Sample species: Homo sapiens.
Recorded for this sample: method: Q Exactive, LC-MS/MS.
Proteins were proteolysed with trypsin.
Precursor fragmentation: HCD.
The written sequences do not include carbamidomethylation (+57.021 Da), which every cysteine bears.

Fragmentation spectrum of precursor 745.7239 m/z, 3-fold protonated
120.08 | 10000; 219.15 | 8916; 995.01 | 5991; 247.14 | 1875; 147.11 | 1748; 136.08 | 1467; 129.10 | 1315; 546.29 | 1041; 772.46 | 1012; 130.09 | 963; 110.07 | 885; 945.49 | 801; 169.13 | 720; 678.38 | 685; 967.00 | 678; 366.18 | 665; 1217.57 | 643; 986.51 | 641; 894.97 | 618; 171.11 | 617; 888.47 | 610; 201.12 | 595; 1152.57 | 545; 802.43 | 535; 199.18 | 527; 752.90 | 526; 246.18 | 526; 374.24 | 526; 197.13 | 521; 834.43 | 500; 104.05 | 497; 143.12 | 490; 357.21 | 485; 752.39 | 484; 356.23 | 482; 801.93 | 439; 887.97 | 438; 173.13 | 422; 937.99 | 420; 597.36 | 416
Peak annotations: [(147.11, "y(1) +K"), (246.18, "y(2) +V"), (374.24, "y(3) +Q"), (546.29, "y(5) +GD"), (772.46, "y(7) +LL"), (752.39, "y(13)++"), (801.93, "y(14)++ +V"), (937.99, "y(17)++ +SGQ"), (995.01, "y(19)++ +GG"), (247.14, "b(2) +FV"), (129.10, "y(1)-H2O"), (130.09, "y(1)-NH3"), (356.23, "y(3)-H2O"), (357.21, "y(3)-NH3"), (986.51, "y(19)-NH3++"), (219.15, "a(2)"), (143.12, "internal-LG-CO"), (171.11, "internal-LG"), (104.05, "imm(M)"), (120.08, "imm(F)"), (802.43, "y(14)++ isotope")]
Interpretation: FVGGSGQVSERIMDLLGDQVK
Posterior probability: 90%
Modified residues: none; Calculated monoisotopic mass: 2234.1365 Da; Explained intensity: 76%; Backbone bonds with an ion: 9 of 20; Neutral mass: 2234.150 Da